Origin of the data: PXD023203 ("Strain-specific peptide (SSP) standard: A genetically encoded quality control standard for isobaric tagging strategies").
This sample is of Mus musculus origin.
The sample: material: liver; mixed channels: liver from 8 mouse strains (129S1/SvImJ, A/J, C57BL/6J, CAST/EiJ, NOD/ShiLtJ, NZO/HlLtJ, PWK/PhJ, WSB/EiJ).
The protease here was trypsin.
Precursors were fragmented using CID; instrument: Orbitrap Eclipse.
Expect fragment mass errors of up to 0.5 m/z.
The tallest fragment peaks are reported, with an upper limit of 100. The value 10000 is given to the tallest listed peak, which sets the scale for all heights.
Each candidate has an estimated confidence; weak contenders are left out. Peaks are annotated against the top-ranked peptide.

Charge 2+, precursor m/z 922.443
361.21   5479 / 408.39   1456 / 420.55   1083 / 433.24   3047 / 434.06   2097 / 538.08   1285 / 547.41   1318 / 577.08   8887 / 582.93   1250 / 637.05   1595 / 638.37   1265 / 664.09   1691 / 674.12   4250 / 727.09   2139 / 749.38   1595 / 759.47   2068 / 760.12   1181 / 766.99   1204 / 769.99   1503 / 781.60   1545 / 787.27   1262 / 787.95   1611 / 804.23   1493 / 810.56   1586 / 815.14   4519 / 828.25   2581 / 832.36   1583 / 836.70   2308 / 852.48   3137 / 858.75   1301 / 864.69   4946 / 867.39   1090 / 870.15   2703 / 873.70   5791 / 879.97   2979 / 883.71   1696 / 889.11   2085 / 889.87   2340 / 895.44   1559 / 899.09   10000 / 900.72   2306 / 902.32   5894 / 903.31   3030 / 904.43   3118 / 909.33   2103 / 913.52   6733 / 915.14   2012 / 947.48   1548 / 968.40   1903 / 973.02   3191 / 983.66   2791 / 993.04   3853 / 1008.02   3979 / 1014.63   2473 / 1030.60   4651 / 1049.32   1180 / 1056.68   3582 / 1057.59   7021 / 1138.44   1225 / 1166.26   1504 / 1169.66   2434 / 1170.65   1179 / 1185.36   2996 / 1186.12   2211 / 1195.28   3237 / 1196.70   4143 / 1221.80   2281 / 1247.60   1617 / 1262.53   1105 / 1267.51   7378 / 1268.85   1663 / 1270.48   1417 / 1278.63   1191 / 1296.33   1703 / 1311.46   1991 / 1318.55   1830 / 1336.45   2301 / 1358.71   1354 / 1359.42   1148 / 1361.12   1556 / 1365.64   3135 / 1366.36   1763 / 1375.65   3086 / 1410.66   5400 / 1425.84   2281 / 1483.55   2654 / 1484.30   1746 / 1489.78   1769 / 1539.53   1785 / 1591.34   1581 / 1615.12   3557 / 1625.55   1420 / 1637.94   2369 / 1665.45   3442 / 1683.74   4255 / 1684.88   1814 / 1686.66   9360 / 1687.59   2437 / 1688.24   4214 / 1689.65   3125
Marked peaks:
y2: 361.21
y4: 577.08
y6: 749.38
y9: 1049.32
y10: 1196.70
y11: 1311.46
y12: 1410.66
b9: 1267.51
b11: 1483.55
y7-H2O: 832.36
a5: 895.44
precursor-H2O^2: 913.52
Suggested sequence: [TMTpro]-EVS[Formyl]FQATGDSEWR
Conf.: fair, 75%
Next best: [TMTpro]-EVSFQAT[Formyl]GDSEWR, speculative, 5%; something else, speculative, 20%
Observed mass: 1842.871 Da